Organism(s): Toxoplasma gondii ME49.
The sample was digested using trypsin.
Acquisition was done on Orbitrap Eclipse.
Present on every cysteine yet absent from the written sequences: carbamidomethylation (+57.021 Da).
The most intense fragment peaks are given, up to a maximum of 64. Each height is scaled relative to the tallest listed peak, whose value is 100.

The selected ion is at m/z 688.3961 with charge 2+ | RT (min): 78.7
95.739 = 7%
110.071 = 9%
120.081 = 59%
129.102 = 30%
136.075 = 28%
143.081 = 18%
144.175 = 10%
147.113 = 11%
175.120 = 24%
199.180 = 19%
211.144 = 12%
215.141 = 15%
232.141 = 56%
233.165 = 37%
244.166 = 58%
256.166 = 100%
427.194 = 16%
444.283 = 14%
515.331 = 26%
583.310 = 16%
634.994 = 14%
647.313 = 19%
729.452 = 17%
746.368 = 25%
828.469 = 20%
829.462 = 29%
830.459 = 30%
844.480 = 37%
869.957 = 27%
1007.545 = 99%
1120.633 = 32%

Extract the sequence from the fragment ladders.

Precursor m/z 688.3961, charge 2+, neutral mass 1374.778 Da.

We read the y series from the C-terminus, starting from water plus a proton (19.018):
y1 147.113: +128.095 = K
y2 244.166: +97.053 = P
y4 444.283: +200.117 = maybe L/I + S, or T + V; order not shown
y? 729.452: +285.169 = a gap of unknown composition
y? 844.480: +115.028 = D
y? 1007.545: +163.065 = Y
y? 1120.633: +113.088 = L/I
Subtract the last y ion from the whole peptide (MH+): 255.15 = maybe R + V; order not shown

The b-ion series, read from the N-terminus, with a start of 1.007 (one proton):
b2 143.081: +142.074 = perhaps A + A
b3 256.166: +113.085 = L/I

Reading, N- to C-terminus: {142.074}LLYD{285.169}{200.117}PK (unresolved stretches are given as masses). L is written for L/I.

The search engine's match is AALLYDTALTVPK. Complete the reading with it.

142.074 = AA (calculated 142.074)
285.169 = TAL (calculated 285.169)
200.117 = TV (calculated 200.116)
Whole peptide: calculated 1374.776 Da, measured 1374.778.

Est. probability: 99%
Marked peaks: 129.102 = y1-18, 136.075 = imm Y, 143.081 = b2, 147.113 = y1, 215.141 = int LT, 244.166 = y2, 256.166 = b3, 444.283 = y4, 729.452 = y7, 844.480 = y8, 1007.545 = y9, 1120.633 = y10